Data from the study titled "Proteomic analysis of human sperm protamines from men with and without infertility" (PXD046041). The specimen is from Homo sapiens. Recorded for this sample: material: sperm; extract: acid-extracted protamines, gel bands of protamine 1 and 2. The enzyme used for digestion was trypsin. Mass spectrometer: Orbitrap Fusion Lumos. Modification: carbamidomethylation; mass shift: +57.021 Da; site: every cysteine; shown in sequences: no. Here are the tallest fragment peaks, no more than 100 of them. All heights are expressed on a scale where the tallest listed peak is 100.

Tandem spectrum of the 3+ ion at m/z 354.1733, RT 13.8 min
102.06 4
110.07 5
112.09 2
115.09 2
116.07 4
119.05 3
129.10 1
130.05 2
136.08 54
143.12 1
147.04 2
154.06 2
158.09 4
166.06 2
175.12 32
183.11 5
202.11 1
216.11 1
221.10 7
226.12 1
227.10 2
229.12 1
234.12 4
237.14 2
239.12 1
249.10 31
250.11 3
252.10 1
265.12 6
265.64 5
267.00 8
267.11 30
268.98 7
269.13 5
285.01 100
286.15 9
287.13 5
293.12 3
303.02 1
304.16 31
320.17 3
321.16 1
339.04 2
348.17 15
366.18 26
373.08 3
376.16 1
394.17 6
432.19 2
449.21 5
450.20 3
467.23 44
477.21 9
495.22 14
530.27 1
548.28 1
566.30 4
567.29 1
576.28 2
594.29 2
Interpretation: EHVEVYER [0.99]
PTMs: none
Chemical formula: C46H69N13O16
Calculated monoisotopic mass: 1059.4985 Da
Mass error: -0.4 ppm
Bonds covered: 6 of 7
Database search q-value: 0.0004
Source protein: Protamine-2 (PRM2, P04554)
Residues: 39-46
Observed mass: 1059.498 Da
Fragment annotation:
a1	102.06
Imm-H	110.07
Imm-R-NH3	112.09
Imm-Y	136.08
y1-NH3	158.09
y1	175.12
internal VE	229.12
y3++	234.12
internal HV	237.14
a2	239.12
b2-H2O	249.10
internal YE-CO	265.12
b2	267.11
y2-H2O	286.15
y2-NH3	287.13
internal YE	293.12
y2	304.16
b3	366.18
y3-H2O	449.21
y3-NH3	450.20
y3	467.23
b4-H2O	477.21
b4	495.22
y4-H2O	548.28
y4	566.30
b5-H2O	576.28
b5	594.29